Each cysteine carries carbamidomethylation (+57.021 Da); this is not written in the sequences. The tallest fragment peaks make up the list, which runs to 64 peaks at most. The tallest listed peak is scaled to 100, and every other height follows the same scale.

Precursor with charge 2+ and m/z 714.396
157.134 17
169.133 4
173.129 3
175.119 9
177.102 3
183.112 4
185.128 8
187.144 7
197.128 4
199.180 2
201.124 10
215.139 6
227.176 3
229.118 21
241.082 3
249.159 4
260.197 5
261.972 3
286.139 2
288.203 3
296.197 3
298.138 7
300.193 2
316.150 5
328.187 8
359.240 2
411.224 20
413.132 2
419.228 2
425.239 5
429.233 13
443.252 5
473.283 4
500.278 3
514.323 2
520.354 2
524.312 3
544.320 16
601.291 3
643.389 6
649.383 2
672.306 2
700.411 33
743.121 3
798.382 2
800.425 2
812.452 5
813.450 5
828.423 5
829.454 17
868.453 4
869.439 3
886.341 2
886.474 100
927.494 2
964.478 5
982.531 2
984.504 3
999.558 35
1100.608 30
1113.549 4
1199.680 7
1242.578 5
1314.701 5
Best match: IDVTLGEGVANALR
P(correct): 90%
Next best: IDVTLGEGVANAIR - 10%
Leucine and isoleucine cannot be told apart here.
PTMs: none; Molecular formula: C61H106N18O21; Calculated monoisotopic mass: 1426.7780 Da; Backbone bonds with an ion: 13 of 13; Precursor neutral mass: 1426.777 Da; Residues whose order the peaks leave open: none
Ions assigned, assuming the first:
mz,ion
157.134,internal-AL-CO
175.119,y1
185.128,internal-AL
187.144,internal-TL-CO
197.128,internal-TL-H2O
201.124,a2
215.139,internal-TL
229.118,b2
286.139,internal-EGV
288.203,y2
298.138,internal-DVT-H2O
300.193,a3
316.150,internal-DVT
328.187,b3
359.240,y3
411.224,b4-H2O
429.233,b4
473.283,y4
500.278,y10^2
524.312,b5-H2O
544.320,y5
643.389,y6
700.411,y7
829.454,y8
886.474,y9
982.531,y10-NH3
999.558,y10
1100.608,y11
1199.680,y12
1314.701,y13

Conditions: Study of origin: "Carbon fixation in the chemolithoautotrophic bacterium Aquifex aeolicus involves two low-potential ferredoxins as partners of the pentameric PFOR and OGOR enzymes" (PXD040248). The biological source of the sample is Aquifex aeolicus. The sample: strain: VF5; material: cells; medium: SME mineral medium with H2/CO2 and thiosulfate; time: late exponential phase; extract: soluble fraction. The peptides come from proteins digested with trypsin. Data were collected with HCD fragmentation on Q Exactive.